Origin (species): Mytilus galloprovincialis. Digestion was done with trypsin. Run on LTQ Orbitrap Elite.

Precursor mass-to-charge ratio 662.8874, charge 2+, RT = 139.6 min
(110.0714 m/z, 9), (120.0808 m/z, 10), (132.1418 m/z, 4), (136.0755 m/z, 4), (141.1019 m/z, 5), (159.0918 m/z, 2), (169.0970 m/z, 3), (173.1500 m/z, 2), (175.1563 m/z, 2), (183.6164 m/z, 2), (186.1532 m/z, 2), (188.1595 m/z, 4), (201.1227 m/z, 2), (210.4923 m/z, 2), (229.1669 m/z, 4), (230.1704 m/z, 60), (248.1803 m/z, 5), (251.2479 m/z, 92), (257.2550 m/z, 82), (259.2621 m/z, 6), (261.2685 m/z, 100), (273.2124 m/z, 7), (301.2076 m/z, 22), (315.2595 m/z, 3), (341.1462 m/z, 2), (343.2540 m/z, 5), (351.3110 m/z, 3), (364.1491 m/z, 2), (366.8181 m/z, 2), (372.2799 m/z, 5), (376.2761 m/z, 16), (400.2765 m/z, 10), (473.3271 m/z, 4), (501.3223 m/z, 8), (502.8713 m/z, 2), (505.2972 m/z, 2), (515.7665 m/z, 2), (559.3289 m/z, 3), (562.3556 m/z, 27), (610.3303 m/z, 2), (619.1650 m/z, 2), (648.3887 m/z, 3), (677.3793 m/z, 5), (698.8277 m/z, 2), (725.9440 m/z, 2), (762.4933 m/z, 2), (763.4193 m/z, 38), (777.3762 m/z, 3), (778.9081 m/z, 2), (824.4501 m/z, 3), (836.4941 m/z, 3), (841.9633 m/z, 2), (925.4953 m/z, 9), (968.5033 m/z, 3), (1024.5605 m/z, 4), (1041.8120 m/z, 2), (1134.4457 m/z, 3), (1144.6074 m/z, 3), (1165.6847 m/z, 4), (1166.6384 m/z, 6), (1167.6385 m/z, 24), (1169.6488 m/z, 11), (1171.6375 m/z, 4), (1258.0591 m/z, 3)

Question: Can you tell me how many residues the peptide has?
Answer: 7 amino acid residues.

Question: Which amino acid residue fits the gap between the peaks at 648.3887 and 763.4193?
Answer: The gap amounts to 115.0306; the matching residue is aspartate (D) at residue mass 115.0269.

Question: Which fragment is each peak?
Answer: y1 376.2761, y2 562.3556, y3 677.3793, y4 824.4501, y5 925.4953, y6 1024.5605, b1 301.2076, b2 400.2765, b3 501.3223, b4 648.3887, b5 763.4193, a1 273.2124, a2 372.2799, a3 473.3271, internal-TFD 364.1491, imm. F 120.0808, imm. W 159.0918, tag ion 230.1704

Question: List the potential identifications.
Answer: [TMT6plex]-AVTFDWK[TMT6plex]
Confidence in the match: secure

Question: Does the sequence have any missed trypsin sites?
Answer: No missed sites.

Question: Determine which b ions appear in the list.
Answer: b1, b2, b3, b4 and b5.

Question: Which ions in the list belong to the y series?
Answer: y1, y2, y3, y4, y5 and y6.

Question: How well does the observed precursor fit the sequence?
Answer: Theoretical m/z = 662.8869, thus error = +0.7 ppm.